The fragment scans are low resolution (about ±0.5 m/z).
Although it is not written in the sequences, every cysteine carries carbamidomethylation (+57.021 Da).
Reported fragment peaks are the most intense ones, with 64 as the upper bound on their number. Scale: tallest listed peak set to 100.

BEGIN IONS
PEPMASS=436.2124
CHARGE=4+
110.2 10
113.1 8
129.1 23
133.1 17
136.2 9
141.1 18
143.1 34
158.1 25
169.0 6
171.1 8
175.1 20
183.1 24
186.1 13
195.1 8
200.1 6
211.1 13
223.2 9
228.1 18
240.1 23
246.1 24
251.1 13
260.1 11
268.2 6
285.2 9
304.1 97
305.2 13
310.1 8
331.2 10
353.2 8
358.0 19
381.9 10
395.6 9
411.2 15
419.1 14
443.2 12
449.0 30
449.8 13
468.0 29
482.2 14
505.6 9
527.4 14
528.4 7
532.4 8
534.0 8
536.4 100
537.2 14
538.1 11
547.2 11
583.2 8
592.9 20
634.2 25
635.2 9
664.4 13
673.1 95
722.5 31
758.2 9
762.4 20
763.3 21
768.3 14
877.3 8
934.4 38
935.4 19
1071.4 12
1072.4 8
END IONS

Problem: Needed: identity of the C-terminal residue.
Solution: Residue: arginine (R).

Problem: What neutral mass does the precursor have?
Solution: 1740.820 Da. Working: subtract the proton mass 1.00728 from the m/z, then multiply by 4.

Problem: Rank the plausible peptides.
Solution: LNAVCIHGDKSQDER - confident, 99%

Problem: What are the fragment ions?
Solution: y1 at 175.1, y2 at 304.1, y3 at 419.1, y4 at 547.2, y5 at 634.2, y6 at 762.4, y7 at 877.3, y8 at 934.4, y8^2 at 468.0, y9 at 1071.4, y9^2 at 536.4, y10^2 at 592.9, y11^2 at 673.1, y12^2 at 722.5, b2 at 228.1, y1-NH3 at 158.1, b2-NH3 at 211.1, a2 at 200.1, y10^3 or b7-H2O^2 at 395.6, y5 M+1 at 635.2, y8 M+1 at 935.4, y9 M+1 at 1072.4

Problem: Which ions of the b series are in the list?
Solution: b2.

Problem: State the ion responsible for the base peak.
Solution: The peak at m/z 536.4 is y9^2: the last 9 residues (HGDKSQDER), charge 2+.